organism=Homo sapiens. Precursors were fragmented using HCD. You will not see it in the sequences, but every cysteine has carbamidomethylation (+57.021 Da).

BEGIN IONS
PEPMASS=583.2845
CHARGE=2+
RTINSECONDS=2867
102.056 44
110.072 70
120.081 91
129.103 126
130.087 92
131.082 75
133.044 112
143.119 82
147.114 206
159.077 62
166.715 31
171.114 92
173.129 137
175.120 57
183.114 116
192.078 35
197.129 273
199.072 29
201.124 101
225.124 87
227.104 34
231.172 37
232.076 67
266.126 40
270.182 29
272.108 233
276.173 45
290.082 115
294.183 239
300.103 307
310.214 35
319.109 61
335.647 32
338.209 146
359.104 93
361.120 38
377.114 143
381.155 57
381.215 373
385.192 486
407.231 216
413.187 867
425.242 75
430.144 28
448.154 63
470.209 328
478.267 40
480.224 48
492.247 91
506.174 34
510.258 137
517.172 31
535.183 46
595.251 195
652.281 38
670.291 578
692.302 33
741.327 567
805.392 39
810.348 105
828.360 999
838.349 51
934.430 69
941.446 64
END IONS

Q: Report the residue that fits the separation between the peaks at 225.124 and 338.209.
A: Delta = 113.085; match: leucine or isoleucine (L/I) (residue mass 113.084).

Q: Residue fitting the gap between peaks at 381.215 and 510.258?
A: With a residue mass of 129.043, glutamate (E) matches the gap of 129.043.

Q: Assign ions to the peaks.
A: {"y7": 828.36, "y5": 670.29, "y6": 741.33, "y3": 381.22, "a2": 197.13, "y2": 294.18, "b4-H2O": 407.23, "y1": 147.11, "b3": 338.21, "internal CES": 377.11, "y4": 510.26, "internal LS-CO": 173.13, "y1-H2O": 129.10, "internal LS-H2O": 183.11, "internal CE": 290.08, "Imm-C(cam)": 133.04, "y7-H2O": 810.35, "internal LS": 201.12, "internal CES-H2O": 359.10, "y1-NH3": 130.09, "Imm-F": 120.08, "y4-H2O": 492.25, "b2": 225.12, "internal SA-CO": 131.08, "b4": 425.24, "internal AC": 232.08, "y8": 941.45, "internal SACE": 448.15, "internal SA": 159.08, "internal SAC": 319.11, "y2-H2O": 276.17, "Imm-E": 102.06, "b5-H2O": 478.27, "internal ACE": 361.12, "y5-H2O": 652.28, "a3": 310.21, "y5^2": 335.65}

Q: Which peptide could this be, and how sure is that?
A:
1) [Gln->pyro-Glu]-QLLSACESFK: 99%

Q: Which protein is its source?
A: Nicotinamide N-methyltransferase (NNMT, P40261), residues 70 to 79.

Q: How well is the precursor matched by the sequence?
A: With a calculated m/z of 583.2815, the error comes to +5.1 ppm.